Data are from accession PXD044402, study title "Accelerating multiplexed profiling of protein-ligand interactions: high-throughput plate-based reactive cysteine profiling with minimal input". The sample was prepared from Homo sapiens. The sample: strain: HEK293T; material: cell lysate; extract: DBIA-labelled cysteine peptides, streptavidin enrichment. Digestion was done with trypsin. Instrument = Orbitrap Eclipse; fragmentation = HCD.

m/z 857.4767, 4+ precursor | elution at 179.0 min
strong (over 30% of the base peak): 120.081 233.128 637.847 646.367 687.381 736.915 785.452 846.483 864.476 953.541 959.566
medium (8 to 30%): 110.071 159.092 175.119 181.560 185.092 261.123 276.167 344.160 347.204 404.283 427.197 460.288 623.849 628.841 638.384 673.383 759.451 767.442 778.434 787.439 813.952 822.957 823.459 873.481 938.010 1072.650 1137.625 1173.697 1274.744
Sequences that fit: {"[+304.2071]-VFSFPAPSHVVTATFPYTTILSIWLATR": "99%"}
Modified residues: a TMTpro tag on the N-terminus
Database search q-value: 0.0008
From protein: Testis-expressed protein 264 (TEX264, Q9Y6I9)
Species: Homo sapiens
Observed mass: 3425.878 Da
Fragment matches: [(864.48, "b14-H2O^2"), (959.57, "y8"), (846.48, "y7"), (687.38, "b10^2"), (736.92, "b11^2"), (637.85, "b9^2"), (785.45, "b4"), (953.54, "b6"), (646.37, "y5"), (120.08, "imm. F"), (233.13, "PY-CO internal"), (778.43, "b12-H2O^2"), (759.45, "y6"), (628.84, "b9-H2O^2"), (938.01, "b15-H2O^2"), (787.44, "b12^2"), (813.95, "b13-H2O^2"), (638.38, "b3"), (1072.65, "y9"), (110.07, "imm. H"), (261.12, "PY internal"), (175.12, "y1"), (404.28, "b1"), (460.29, "y4"), (1137.63, "b8"), (1173.70, "y10"), (873.48, "b14^2"), (347.20, "y3"), (823.46, "b13^2 13C"), (159.09, "imm. W"), (822.96, "b13^2"), (276.17, "y2"), (1274.74, "y11"), (185.09, "PS internal"), (767.44, "b4-H2O")]